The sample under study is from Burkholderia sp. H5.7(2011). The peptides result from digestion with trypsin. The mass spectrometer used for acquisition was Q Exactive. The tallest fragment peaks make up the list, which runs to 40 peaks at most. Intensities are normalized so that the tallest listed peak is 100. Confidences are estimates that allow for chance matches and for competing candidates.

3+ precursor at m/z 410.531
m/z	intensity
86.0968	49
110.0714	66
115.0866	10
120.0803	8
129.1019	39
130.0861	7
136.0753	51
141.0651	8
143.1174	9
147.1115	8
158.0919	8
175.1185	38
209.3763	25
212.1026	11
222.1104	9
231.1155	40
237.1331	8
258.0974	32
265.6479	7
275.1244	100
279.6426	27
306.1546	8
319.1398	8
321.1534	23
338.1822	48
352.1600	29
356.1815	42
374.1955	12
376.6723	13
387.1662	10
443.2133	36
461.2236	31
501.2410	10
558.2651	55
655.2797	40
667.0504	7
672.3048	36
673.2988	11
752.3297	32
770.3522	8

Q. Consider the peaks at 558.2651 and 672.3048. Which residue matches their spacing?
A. Difference 114.0397, in line with asparagine (N) (residue mass 114.0429).

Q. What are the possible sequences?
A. HHVSPNGYYR
Match confidence: very strong, 99%

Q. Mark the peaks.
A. 110.0714 is Imm-H | 136.0753 is Imm-Y | 158.0919 is y(1)-NH3 | 175.1185 is y(1) | 212.1026 is internal PN | 222.1104 is b(4)-H2O++ | 231.1155 is b(4)++ | 237.1331 is internal HV | 275.1244 is b(2) | 279.6426 is b(5)++ | 321.1534 is y(2)-NH3 | 338.1822 is y(2) | 356.1815 is b(3)-H2O | 374.1955 is b(3) | 376.6723 is y(6)-NH3++ | 443.2133 is b(4)-H2O | 461.2236 is b(4) | 501.2410 is y(3) | 558.2651 is y(4) | 655.2797 is y(5)-NH3 | 672.3048 is y(5) | 752.3297 is y(6)-NH3

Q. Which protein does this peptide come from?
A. Large ribosomal subunit protein bL32 (rpmF, A0A0J5WJV6, Burkholderia cepacia), residues 40 to 49.

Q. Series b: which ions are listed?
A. b2, b3, b4 and b5.